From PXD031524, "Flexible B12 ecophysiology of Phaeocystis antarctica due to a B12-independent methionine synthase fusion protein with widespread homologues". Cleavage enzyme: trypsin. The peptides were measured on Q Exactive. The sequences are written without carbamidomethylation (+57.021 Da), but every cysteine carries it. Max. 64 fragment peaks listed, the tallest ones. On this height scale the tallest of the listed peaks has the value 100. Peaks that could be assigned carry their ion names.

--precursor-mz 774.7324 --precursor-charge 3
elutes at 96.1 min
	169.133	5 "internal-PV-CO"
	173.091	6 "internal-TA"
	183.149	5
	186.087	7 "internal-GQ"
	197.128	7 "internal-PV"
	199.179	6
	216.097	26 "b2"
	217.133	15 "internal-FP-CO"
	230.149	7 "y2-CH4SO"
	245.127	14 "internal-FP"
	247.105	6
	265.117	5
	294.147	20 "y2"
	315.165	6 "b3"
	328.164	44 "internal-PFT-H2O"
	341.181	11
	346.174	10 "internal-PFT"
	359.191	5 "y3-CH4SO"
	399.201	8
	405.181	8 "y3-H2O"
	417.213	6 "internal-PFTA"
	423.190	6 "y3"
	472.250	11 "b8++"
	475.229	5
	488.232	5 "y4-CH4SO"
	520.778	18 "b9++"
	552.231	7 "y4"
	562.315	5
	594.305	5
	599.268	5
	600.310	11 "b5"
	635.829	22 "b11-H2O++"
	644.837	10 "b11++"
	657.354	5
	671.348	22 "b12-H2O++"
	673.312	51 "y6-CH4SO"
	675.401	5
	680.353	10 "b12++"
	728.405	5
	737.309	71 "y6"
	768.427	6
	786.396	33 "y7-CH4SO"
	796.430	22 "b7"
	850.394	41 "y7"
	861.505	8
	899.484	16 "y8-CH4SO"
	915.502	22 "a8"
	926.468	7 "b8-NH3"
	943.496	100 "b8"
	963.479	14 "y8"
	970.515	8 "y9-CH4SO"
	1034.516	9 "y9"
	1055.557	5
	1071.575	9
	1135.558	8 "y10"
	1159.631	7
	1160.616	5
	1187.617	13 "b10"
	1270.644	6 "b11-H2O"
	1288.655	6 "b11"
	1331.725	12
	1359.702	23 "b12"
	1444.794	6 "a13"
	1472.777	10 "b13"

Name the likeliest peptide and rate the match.
TNVERPVFPFTAIIGQEEM(ox)K, firm

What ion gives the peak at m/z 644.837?
The peak at m/z 644.837 is the ion b11++, which here means the first 11 residues (TNVERPVFPFT), charge 2+.

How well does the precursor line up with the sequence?
The calculated m/z comes out at 774.7315, for an error of +1.2 ppm.